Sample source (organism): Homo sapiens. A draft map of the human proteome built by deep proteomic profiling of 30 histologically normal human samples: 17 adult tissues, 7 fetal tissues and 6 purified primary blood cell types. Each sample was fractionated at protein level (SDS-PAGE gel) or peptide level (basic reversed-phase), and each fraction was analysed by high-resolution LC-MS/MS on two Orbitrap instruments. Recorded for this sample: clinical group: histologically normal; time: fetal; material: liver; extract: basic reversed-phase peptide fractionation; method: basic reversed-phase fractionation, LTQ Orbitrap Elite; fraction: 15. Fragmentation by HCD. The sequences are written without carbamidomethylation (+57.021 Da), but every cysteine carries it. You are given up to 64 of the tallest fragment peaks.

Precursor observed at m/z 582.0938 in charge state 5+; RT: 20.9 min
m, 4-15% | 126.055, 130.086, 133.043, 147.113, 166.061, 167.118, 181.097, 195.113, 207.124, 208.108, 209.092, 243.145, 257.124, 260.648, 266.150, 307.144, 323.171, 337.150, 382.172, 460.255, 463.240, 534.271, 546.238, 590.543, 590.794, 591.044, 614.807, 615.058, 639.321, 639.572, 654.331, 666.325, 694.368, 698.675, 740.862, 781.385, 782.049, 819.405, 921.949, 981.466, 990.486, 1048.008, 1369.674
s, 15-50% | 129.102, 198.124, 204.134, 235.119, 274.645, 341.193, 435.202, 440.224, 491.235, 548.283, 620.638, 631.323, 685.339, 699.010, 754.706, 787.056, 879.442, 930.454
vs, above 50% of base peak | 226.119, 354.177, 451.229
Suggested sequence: QQPPPPPAPHPQQHPQQHPQNQAHGK (confidence 99%)
Elemental formula: C127H188N44O36; Error: +3.2 ppm; Cleavages seen: 14 of 25; Protein's organism: Homo sapiens; Precursor neutral mass: 2905.433 Da; Order not fixed by the main ion series: P7-A8, P11-H14, P15-H18, P19-Q20, N21-A23
Explained peaks:
* 129.10 = y1-H2O
* 130.09 = y1-NH3
* 147.11 = y1
* 167.12 = int PP-CO
* 195.11 = int PP
* 198.12 = int QP-CO
* 204.13 = y2
* 207.12 = int PH-CO
* 226.12 = int QP
* 235.12 = int PH
* 257.12 = b2
* 266.15 = int PPA
* 323.17 = int QPP
* 337.15 = b3-NH3
* 341.19 = y3
* 354.18 = b3
* 440.22 = y8++
* 451.23 = b4
* 460.26 = int PPPPA
* 491.24 = int HPQQ
* 548.28 = b5
* 620.64 = y16+++
* 654.33 = y6
* 666.33 = y17+++
* 685.34 = y12++
* 698.68 = y18+++
* 699.01 = y18+++ iso1
* 754.71 = y20+++
* 787.06 = y21+++
* 819.41 = y22+++
* 879.44 = y8
* 921.95 = y16-NH3++
* 930.45 = y16++
* 1369.67 = y12